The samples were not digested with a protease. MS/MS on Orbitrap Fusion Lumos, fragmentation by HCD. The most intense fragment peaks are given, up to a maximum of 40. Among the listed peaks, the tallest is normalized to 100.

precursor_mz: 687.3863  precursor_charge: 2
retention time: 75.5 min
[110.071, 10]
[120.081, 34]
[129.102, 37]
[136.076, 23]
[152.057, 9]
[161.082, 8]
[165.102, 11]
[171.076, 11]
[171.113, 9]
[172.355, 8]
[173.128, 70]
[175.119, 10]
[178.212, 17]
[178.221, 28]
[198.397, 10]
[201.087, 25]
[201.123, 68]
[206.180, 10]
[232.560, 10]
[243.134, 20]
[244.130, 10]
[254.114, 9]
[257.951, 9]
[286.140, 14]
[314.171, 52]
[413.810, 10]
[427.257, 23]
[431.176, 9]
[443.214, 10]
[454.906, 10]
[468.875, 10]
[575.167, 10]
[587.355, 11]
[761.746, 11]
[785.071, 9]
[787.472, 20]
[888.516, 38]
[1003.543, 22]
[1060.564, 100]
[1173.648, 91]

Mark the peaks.
y1 +R at 175.119, y5 at 587.355, y7 +VT at 787.472, y8 +T at 888.516, y9 +D at 1003.543, y10 +G at 1060.564, y11 +I at 1173.648, b2 +TV at 201.123, a2 at 173.128, internal-IG at 171.113, internal-LE at 243.134, internal-IGD at 286.140

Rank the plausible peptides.
#1 TVIGDTVTGLLER (firm)

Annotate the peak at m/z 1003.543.
m/z 1003.543 is identified as y9, representing the last 9 residues (DTVTGLLER), charge 1+.